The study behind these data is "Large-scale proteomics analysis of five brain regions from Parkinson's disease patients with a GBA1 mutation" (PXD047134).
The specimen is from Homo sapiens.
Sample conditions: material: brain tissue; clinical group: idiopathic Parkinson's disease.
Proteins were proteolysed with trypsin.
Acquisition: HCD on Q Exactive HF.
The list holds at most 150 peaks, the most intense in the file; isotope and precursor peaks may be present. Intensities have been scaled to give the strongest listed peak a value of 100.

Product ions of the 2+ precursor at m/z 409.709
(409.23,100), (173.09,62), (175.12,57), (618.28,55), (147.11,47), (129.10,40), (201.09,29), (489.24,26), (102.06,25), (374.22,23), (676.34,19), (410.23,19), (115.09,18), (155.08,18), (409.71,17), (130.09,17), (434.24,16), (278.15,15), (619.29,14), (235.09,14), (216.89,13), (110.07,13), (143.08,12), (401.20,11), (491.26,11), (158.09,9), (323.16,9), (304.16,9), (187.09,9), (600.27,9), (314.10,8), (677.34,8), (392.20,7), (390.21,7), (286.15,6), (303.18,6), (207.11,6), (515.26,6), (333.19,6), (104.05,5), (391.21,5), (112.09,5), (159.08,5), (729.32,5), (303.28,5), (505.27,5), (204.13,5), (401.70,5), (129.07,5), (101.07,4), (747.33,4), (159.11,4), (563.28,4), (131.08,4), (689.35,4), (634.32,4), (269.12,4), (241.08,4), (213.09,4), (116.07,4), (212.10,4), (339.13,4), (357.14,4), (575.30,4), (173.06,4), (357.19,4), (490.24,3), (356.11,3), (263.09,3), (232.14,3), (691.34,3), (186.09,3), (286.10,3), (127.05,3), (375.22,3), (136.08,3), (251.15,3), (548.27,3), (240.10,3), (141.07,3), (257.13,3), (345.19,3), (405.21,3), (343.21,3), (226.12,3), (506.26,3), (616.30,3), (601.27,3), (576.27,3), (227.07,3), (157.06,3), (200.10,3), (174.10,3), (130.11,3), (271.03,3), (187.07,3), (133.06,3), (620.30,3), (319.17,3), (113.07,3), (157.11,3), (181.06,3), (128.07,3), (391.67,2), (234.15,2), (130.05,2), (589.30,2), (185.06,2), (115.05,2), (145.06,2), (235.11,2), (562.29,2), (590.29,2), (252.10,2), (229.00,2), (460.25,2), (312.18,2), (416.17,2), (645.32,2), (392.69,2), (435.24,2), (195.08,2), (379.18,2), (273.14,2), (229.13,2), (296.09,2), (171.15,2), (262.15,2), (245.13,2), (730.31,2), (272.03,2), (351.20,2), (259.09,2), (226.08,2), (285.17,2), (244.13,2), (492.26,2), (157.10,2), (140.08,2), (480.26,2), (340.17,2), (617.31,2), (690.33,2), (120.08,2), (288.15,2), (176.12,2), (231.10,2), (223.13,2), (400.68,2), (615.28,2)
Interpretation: AAGGATAGSR 99%
Formula: C31H55N13O13
Calculated monoisotopic mass: 817.4042 Da
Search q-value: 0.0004
Protein's organism: Homo sapiens
Order not fixed by the main ion series: none
Matched peaks: [(112.09, "imm R-NH3"), (115.09, "a2"), (143.08, "b2"), (157.11, "y1-H2O"), (158.09, "y1-NH3"), (175.12, "y1"), (176.12, "y1 M+1"), (200.10, "b3"), (229.13, "a4"), (245.13, "y2-NH3"), (257.13, "b4"), (262.15, "y2"), (273.14, "y6-NH3^2+"), (319.17, "y3"), (390.21, "y4"), (401.20, "prec-NH3^2+"), (401.70, "prec-NH3^2+ M+1"), (409.71, "prec^2+"), (491.26, "y5"), (492.26, "y5 M+1"), (562.29, "y6"), (676.34, "y8"), (677.34, "y8 M+1")]